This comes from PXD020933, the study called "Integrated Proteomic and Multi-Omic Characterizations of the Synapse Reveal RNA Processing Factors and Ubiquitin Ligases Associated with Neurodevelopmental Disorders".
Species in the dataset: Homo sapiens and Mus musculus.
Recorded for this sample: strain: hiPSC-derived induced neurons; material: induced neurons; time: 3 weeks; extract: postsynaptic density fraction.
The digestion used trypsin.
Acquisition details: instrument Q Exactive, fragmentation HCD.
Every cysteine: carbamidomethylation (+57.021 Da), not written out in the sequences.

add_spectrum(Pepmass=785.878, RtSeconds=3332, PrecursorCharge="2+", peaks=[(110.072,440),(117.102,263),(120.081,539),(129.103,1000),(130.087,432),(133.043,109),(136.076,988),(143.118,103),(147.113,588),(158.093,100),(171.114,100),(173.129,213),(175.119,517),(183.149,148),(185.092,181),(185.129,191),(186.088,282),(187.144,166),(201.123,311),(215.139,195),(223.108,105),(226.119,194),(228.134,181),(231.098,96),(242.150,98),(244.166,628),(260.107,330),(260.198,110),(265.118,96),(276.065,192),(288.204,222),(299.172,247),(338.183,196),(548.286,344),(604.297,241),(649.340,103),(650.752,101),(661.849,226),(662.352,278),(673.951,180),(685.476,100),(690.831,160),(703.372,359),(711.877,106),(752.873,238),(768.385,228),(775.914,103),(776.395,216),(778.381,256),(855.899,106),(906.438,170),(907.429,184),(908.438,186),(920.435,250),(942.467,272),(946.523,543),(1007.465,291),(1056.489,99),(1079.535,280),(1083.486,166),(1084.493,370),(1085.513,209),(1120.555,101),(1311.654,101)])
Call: VCDSYPTELYVPK
Match confidence: very likely, 90%
Alternative assignments: none
Elemental formula: C71H107N15O23S | Calculated mass: 1569.7385 Da | Matched intensity: 33% | Species: Homo sapiens | Order not fixed by the main ion series: V1-C2, D3-Y5, P6-V11
Annotated peaks: 129.10 is y1-H2O, 130.09 is y1-NH3, 133.04 is immonium C(cam), 136.08 is immonium Y, 147.11 is y1, 244.17 is y2, 260.11 is b2, 604.30 is int. PTELY, 703.37 is int. PTELYV, 946.52 is y8, 1311.65 is y11